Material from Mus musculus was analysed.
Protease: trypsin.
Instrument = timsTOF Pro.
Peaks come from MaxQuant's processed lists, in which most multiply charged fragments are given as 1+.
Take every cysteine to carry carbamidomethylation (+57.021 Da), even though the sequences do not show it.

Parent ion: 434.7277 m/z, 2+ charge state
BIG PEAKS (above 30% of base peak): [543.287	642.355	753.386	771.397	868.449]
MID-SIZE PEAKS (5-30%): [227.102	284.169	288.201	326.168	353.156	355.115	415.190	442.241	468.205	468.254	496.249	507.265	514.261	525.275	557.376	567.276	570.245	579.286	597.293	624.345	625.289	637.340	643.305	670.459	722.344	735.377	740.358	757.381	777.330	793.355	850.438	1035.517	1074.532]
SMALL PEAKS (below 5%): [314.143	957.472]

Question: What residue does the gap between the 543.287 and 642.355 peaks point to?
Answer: The two peaks differ by 99.068; this matches valine (V), residue mass 99.068.

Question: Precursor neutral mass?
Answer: 867.441 Da, the result of (m/z minus 1.00728) times 2.

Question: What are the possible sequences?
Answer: PEVTGTHK [very strong, 99%]

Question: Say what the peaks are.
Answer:
b2: 227.102
y2: 284.169
b3: 326.168
y4: 442.241
y5-H2O: 525.275
y5: 543.287
b6-H2O: 567.276
y6-H2O: 624.345
y6: 642.355
b7: 722.344
y7-H2O: 753.386
y7: 771.397
parent: 868.449

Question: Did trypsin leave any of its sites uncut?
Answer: No, none.

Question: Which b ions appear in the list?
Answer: b2, b3 and b7.

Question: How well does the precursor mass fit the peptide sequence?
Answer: Theoretical m/z 434.7298; mass error -4.8 ppm.

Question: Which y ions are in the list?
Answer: y2, y4, y5, y6 and y7.